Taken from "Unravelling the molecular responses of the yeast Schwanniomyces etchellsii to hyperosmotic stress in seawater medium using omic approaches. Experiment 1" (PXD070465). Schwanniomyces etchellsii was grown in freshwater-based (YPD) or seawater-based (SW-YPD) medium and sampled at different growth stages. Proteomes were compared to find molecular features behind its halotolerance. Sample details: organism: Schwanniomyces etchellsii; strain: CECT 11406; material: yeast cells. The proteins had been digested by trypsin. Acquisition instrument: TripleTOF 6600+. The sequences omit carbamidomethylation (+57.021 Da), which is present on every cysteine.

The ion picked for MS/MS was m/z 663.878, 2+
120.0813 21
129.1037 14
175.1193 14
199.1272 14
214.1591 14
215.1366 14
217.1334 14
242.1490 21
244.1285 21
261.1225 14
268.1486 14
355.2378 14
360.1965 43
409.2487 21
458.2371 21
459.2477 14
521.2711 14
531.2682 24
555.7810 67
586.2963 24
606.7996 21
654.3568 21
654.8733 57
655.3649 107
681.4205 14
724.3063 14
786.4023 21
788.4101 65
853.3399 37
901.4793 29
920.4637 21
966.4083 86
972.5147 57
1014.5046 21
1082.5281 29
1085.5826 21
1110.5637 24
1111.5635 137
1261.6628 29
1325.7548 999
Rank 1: QLIALKENAGNR
Confidence: very strong
Modifications: none; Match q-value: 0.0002
Peaks accounted for:
120.0813 21 none
129.1037 14 none
175.1193 14 y1
199.1272 14 none
214.1591 14 a2
215.1366 14 none
217.1334 14 none
242.1490 21 b2
244.1285 21 none
261.1225 14 none
268.1486 14 none
355.2378 14 b3
360.1965 43 none
409.2487 21 b4-NH3
458.2371 21 none
459.2477 14 none
521.2711 14 none
531.2682 24 y5
555.7810 67 none
586.2963 24 none
606.7996 21 none
654.3568 21 none
654.8733 57 precursor-H2O^2
655.3649 107 precursor-NH3^2
681.4205 14 none
724.3063 14 none
786.4023 21 none
788.4101 65 y7
853.3399 37 none
901.4793 29 y8
920.4637 21 none
966.4083 86 none
972.5147 57 y9
1014.5046 21 none
1082.5281 29 none
1085.5826 21 none
1110.5637 24 none
1111.5635 137 none
1261.6628 29 none
1325.7548 999 none